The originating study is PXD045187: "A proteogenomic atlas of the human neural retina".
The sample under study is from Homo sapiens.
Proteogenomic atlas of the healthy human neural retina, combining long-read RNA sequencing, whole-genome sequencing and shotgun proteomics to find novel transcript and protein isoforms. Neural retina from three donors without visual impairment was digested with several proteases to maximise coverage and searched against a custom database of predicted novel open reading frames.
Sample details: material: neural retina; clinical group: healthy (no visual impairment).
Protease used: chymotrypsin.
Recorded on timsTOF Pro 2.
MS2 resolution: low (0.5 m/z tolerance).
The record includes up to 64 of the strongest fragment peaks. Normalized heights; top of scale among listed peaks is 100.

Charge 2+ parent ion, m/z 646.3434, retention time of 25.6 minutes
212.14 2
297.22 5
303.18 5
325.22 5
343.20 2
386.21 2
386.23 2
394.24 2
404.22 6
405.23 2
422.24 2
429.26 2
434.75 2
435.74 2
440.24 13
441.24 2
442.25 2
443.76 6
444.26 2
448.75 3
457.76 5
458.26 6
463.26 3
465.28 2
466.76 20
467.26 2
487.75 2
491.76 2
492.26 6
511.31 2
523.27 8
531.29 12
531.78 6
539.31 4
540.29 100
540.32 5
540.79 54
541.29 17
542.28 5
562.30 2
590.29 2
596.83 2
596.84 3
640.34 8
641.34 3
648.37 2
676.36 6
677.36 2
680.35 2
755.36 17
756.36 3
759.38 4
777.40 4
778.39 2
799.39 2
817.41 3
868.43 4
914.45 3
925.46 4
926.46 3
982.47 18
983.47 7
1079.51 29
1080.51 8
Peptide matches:
1) VIPGGIDVHTHF (prob. 99%)
Error: +0.1 ppm
Source protein: Dihydropyrimidinase-related protein 3 (DPYSL3, Q14195)
Protein's organism: Homo sapiens
Residues the ladder does not order: H11-F12
Peak annotations:
212.14 2 unassigned
297.22 5 unassigned
303.18 5 y2
325.22 5 unassigned
343.20 2 unassigned
386.21 2 y3-H2O
386.23 2 unassigned
394.24 2 unassigned
404.22 6 y3
405.23 2 y3 isotope
422.24 2 unassigned
429.26 2 unassigned
434.75 2 y7^2
435.74 2 unassigned
440.24 13 unassigned
441.24 2 unassigned
442.25 2 unassigned
443.76 6 unassigned
444.26 2 unassigned
448.75 3 unassigned
457.76 5 unassigned
458.26 6 unassigned
463.26 3 y8^2
465.28 2 unassigned
466.76 20 unassigned
467.26 2 unassigned
487.75 2 unassigned
491.76 2 y9^2
492.26 6 unassigned
511.31 2 unassigned
523.27 8 y4-H2O
531.29 12 y10-H2O^2
531.78 6 unassigned
539.31 4 unassigned
540.29 100 y10^2
540.32 5 unassigned
540.79 54 unassigned
541.29 17 y4
542.28 5 y4 isotope
562.30 2 unassigned
590.29 2 unassigned
596.83 2 unassigned
596.84 3 y11^2
640.34 8 y5
641.34 3 y5 isotope
648.37 2 unassigned
676.36 6 unassigned
677.36 2 unassigned
680.35 2 unassigned
755.36 17 y6
756.36 3 y6 isotope
759.38 4 unassigned
777.40 4 unassigned
778.39 2 unassigned
799.39 2 unassigned
817.41 3 unassigned
868.43 4 y7
914.45 3 unassigned
925.46 4 y8
926.46 3 y8 isotope
982.47 18 y9
983.47 7 y9 isotope
1079.51 29 y10
1080.51 8 y10 isotope